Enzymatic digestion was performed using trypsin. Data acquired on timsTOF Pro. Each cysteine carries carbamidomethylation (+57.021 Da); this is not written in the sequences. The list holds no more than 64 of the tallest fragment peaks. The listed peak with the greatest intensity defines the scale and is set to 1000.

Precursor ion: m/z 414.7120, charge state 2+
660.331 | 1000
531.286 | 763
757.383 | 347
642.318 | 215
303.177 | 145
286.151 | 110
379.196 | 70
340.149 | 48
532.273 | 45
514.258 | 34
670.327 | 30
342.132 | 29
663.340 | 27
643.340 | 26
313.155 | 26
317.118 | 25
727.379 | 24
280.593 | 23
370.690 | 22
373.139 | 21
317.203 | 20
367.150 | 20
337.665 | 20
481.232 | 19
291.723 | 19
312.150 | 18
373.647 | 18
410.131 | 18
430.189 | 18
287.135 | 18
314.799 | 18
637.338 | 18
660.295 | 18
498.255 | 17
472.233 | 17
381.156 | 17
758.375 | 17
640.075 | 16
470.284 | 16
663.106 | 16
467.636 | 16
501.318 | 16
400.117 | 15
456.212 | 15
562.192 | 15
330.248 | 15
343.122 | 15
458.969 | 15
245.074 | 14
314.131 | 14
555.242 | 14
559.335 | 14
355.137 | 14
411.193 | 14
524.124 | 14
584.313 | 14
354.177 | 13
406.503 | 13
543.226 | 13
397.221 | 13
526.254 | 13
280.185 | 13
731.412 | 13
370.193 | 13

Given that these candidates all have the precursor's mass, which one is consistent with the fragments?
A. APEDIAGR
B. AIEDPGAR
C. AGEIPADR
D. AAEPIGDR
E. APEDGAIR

It's A: APEDIAGR. Matched b and y ion counts: 6 for A, 4 for B, 2 for C, 2 for D and 4 for E.

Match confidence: 0.95
Interpreted peaks: 286.151 y3-17, 303.177 y3, 342.132 PED internal, 370.193 y7-18(2+), 379.196 y7(2+), 498.255 a5, 514.258 y5-17, 526.254 b5, 531.286 y5, 642.318 y6-18, 660.331 y6, 757.383 y7